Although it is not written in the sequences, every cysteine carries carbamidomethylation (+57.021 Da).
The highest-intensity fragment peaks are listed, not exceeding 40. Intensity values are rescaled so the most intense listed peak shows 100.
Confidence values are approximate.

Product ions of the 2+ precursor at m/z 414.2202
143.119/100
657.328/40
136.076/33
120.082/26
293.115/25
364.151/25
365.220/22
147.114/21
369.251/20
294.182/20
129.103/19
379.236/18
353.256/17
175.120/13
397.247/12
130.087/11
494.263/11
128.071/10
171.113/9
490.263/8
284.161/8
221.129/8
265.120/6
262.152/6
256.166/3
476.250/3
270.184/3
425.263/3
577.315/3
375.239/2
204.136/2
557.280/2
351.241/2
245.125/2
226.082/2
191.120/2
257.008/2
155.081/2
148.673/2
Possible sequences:
1. GIYEAFK (98%)
Chemical formula: C40H58N8O11; Calculated monoisotopic mass: 826.4225 Da; Precursor mass error: +4.0 ppm; Share of listed intensity explained: 71%; Backbone bonds with an ion: 5 of 6; Protein match: T-complex protein 1 subunit beta (CCT2, Q940P8); Protein positions: 487-493; Species: Arabidopsis thaliana; Measured neutral mass: 826.426 Da; Order taken from the database: G1-I2
Identified fragments: imm F (120.082), y1-H2O (129.103), y1-NH3 (130.087), imm Y (136.076), a2 (143.119), y1 (147.114), b2 (171.113), int(YE-CO) (265.120), int(YE) (293.115), y2 (294.182), int(YEA) (364.151), y3 (365.220), y4-H2O (476.250), y4 (494.263), y5 (657.328)

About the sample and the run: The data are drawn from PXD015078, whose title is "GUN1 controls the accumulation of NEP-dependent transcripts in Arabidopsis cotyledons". Species of origin: Arabidopsis thaliana. Sample conditions: strain: Col-0; genotype: wild type; material: seedlings (cotyledons); treatment: none (no lincomycin); time: 6 days after sowing; extract: soluble protein fraction. The protease used was trypsin. Instrument used: Q Exactive.